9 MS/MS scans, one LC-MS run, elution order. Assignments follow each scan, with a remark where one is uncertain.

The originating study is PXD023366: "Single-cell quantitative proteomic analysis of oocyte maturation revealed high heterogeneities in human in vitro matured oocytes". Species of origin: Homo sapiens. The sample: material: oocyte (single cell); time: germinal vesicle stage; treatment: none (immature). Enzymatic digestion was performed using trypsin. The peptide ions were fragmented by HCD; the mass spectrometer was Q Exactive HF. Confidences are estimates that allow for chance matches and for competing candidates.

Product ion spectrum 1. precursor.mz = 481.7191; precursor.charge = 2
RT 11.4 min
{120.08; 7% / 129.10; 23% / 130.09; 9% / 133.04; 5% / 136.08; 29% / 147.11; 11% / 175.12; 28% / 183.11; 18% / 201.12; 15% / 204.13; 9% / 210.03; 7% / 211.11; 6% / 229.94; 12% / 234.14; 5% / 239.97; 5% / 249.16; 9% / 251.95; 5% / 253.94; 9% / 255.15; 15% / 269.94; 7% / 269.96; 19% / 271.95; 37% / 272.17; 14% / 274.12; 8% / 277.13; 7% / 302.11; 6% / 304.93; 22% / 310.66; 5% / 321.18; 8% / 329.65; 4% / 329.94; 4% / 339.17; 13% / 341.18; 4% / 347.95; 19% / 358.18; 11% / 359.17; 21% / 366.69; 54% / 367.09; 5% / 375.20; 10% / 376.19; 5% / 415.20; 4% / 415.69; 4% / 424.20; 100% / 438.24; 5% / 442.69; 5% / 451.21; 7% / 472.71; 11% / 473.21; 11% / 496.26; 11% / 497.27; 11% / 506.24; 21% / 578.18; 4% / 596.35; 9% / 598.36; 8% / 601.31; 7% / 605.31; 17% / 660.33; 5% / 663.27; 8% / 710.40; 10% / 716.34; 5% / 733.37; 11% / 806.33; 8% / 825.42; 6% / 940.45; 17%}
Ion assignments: 175.12 -> y1 +R, 272.17 -> y2 +P, 596.35 -> y5 +PNL, 710.40 -> y6 +N, 825.42 -> y7 +D, 367.09 -> b3 +D(+21.98)DN, 578.18 -> b5 +PN, 255.15 -> y2-NH3, 472.71 -> precursor-H2O++, 473.21 -> precursor-NH3++
Plausible peptides: {"DDNPNLPR with a sodium ion in place of a proton (+21.982 Da) (unlocalised)": 0.40}

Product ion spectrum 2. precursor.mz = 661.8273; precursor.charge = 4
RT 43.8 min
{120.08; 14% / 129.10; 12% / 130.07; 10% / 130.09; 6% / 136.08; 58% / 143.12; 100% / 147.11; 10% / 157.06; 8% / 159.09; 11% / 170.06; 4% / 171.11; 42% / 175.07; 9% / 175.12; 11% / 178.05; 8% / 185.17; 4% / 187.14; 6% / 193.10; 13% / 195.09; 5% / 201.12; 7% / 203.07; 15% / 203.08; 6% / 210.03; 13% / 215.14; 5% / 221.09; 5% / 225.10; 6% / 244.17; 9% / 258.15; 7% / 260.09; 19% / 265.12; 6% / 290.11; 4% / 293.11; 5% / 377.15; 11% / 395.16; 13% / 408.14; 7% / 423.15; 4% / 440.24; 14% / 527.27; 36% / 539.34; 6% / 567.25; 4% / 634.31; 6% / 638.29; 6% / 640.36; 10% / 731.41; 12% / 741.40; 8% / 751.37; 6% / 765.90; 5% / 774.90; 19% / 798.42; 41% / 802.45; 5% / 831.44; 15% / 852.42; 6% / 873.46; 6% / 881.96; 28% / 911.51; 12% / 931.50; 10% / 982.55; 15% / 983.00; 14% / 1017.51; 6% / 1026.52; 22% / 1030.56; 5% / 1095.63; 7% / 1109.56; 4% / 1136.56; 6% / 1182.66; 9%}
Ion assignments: 175.12 -> y1 +R, 440.24 -> y4 +GHA, 527.27 -> y5 +S, 640.36 -> y6 +I, 741.40 -> y7 +T, 798.42 -> y8 +G, 911.51 -> y9 +I, 982.55 -> y10 +A, 1095.63 -> y11 +L, 1182.66 -> y12 +S, 774.90 -> y16++, 831.44 -> y17++ +L, 881.96 -> y18++ +T, 931.50 -> y19++ +V, 983.00 -> y20++ +C, 1026.52 -> y21++ +S, 1136.56 -> y23++ +GY, 171.11 -> b2 +AV, 258.15 -> b3 +S, 765.90 -> y16-H2O++, 1017.51 -> y21-H2O++, 143.12 -> a2, 175.07 -> internal-SD-CO, 187.14 -> internal-TL-CO, 193.10 -> internal-GY-CO, 195.09 -> internal-GH, 201.12 -> internal-VT, 203.07 -> internal-SD, 215.14 -> internal-TL, 221.09 -> internal-GY, 225.10 -> internal-HS, 260.09 -> internal-SDG, 290.11 -> internal-SCV, 423.15 -> internal-SDGY, 136.08 -> Y immonium
Plausible peptides: {"AVSDGYSCVTLGGDHSLAIGTISGHAR": 0.99}
PTMs: none
Explained intensity: 72%
From protein: Arginase-2, mitochondrial (ARG2, P78540)

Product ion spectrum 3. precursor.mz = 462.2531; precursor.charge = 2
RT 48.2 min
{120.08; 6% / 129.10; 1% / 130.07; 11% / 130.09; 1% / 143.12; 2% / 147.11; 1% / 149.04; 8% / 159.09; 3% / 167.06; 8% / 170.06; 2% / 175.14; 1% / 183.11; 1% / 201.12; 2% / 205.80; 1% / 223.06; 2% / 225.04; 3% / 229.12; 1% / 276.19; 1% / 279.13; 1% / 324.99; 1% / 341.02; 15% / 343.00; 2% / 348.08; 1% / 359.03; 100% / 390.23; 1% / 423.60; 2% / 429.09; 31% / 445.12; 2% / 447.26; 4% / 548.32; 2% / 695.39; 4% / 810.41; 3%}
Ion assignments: 279.13 -> y2 +PY, 548.32 -> y4 +LR, 695.39 -> y5 +F, 810.41 -> y6 +D, 229.12 -> b2 +LD, 201.12 -> a2, 120.08 -> F immonium
Plausible peptides: {"LDFLRPY": 0.80}

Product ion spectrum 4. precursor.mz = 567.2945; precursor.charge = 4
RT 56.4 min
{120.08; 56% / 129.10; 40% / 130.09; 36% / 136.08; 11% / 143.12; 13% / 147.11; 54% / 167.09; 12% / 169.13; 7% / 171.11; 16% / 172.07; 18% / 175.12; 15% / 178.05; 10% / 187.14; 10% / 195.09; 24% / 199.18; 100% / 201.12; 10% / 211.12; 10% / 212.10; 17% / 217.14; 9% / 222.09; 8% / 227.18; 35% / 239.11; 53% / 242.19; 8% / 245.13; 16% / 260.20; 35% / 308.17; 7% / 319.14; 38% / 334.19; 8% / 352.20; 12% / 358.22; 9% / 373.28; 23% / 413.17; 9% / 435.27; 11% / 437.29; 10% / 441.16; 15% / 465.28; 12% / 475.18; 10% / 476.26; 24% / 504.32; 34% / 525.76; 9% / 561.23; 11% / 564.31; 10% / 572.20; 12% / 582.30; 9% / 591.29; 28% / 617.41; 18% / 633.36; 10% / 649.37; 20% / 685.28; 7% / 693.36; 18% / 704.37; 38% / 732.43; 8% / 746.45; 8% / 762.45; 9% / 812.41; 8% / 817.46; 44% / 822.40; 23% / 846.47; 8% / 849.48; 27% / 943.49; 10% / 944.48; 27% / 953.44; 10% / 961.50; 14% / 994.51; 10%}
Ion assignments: no ion series assigned
Plausible peptides: unknown

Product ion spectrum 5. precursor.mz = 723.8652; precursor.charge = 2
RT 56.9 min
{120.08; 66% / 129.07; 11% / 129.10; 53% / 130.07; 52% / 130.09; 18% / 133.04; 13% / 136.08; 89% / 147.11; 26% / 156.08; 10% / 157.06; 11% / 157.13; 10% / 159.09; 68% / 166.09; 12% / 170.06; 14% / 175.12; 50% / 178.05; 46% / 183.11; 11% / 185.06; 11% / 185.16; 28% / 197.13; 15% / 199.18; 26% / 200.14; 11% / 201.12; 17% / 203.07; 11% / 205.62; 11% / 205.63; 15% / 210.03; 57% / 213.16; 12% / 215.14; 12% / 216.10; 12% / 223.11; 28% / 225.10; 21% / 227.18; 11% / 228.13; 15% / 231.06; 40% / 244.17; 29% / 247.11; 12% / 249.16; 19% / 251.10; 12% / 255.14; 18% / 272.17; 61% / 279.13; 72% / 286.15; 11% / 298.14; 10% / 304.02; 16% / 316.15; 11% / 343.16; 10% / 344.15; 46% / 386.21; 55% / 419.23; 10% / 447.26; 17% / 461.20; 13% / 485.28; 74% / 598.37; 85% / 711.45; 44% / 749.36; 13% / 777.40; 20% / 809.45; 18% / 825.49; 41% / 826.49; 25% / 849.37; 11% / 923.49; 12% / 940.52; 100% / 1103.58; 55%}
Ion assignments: 175.12 -> y1 +R, 272.17 -> y2 +P, 386.21 -> y3 +N, 485.28 -> y4 +V, 598.37 -> y5 +I, 711.45 -> y6 +L, 825.49 -> y7 +N, 940.52 -> y8 +N(+0.98), 1103.58 -> y9 +Y, 231.06 -> b2 +DD, 344.15 -> b3 +L, 849.37 -> b7, 255.14 -> y2-NH3, 923.49 -> y8-NH3, 203.07 -> a2, 316.15 -> a3, 185.16 -> internal-IV-CO, 199.18 -> internal-LI-CO, 200.14 -> internal-NL-CO, 213.16 -> internal-IV, 227.18 -> internal-LI, 228.13 -> internal-NL, 343.16 -> internal-N(+0.98)NL, 136.08 -> Y immonium
Plausible peptides: {"DDLYN(+0.98)NLIVNPR": 0.60, "DDLYNN(+0.98)LIVNPR": 0.40}
The site of the modification is ambiguous.
From protein: Arginase-2, mitochondrial (ARG2, P78540)

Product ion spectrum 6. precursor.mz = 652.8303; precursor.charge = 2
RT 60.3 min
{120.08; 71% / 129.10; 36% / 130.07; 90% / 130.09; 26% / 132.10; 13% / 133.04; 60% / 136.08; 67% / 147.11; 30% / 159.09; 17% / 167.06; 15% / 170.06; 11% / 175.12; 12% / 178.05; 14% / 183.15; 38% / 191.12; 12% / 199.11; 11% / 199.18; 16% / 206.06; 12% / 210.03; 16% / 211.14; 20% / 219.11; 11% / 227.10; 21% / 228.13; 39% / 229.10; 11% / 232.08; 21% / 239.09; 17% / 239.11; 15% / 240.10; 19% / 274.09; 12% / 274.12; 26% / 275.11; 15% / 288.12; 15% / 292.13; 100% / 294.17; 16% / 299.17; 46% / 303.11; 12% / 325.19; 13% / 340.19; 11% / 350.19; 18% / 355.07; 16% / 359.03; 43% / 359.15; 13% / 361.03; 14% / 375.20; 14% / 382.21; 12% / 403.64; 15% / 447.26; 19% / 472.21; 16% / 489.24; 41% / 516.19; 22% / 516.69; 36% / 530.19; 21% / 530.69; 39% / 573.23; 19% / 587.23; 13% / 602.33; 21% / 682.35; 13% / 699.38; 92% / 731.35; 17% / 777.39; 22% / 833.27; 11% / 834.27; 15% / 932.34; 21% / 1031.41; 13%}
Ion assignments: 132.10 -> y1 +L, 292.13 -> y2 +C(+57.02), 228.13 -> b2 +IN, 299.17 -> b3 +A, 274.12 -> y2-H2O, 133.04 -> C(cam) immonium
Plausible peptides: {"INALTAASEAAC(+57.02)L": 0.60}

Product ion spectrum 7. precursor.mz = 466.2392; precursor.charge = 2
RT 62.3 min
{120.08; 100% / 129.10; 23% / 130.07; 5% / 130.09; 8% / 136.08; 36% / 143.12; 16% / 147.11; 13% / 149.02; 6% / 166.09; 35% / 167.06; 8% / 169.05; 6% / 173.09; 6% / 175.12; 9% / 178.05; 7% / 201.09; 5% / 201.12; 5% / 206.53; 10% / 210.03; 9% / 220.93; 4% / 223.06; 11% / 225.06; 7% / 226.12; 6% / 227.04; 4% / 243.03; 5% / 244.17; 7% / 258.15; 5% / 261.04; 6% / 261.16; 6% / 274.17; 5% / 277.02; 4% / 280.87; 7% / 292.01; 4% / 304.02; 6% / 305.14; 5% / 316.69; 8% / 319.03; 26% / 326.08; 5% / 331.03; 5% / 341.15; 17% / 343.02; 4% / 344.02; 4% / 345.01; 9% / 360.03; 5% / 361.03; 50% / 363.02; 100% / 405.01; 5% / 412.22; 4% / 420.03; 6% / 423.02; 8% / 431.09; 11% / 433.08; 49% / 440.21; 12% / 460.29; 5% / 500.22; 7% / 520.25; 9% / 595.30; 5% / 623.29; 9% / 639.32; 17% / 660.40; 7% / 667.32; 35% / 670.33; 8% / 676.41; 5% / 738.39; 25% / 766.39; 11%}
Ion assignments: no ion series assigned
Plausible peptides: not identified

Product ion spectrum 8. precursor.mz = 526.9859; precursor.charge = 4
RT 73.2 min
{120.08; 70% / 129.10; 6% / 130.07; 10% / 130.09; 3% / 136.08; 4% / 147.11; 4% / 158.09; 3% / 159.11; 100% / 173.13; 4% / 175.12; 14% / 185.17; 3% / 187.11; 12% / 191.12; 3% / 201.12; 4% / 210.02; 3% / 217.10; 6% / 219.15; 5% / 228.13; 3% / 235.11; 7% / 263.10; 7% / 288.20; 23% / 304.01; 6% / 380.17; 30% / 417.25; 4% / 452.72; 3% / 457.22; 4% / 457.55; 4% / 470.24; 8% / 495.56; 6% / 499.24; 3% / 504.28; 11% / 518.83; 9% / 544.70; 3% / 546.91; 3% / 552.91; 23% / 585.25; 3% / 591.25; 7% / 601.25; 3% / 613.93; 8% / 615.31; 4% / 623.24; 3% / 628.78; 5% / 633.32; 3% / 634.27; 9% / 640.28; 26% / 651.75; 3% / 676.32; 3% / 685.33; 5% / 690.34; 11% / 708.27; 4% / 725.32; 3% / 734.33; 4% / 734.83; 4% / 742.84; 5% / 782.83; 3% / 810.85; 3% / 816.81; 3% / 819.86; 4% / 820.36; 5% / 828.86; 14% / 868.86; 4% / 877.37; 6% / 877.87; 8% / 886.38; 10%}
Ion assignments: no ion series assigned
Plausible peptides: unassigned

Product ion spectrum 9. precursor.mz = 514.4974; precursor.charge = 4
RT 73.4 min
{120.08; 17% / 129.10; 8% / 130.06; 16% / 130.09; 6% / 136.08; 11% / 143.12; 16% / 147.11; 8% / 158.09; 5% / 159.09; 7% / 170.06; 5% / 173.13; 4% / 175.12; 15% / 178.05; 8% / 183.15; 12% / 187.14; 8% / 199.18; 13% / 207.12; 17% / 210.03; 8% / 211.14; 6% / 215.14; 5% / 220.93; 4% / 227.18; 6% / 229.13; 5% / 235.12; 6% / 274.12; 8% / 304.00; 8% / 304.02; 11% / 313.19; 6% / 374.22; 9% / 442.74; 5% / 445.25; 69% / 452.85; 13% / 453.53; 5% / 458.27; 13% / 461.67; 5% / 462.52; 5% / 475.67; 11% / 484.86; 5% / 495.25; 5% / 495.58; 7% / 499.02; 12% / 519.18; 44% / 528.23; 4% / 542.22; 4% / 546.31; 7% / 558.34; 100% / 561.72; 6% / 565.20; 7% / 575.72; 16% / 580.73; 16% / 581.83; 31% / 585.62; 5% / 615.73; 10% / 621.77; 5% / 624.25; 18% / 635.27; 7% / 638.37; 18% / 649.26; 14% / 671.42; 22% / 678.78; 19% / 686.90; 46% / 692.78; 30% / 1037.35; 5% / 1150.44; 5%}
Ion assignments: 175.12 -> y1 +R, 374.22 -> y3 +QA, 445.25 -> y4 +A, 558.34 -> y5 +L, 671.42 -> y6 +I, 1037.35 -> b8, 1150.44 -> b9 +I, 692.78 -> b11++ +PH, 158.09 -> y1-NH3, 229.13 -> y2-NH3, 274.12 -> a2, 313.19 -> internal-LAQ, 159.09 -> W immonium
Plausible peptides: {"DWPELQDDIPHILAQAR and a calcium ion in place of two protons (+37.947 Da), position not fixed by the fragments": 0.40}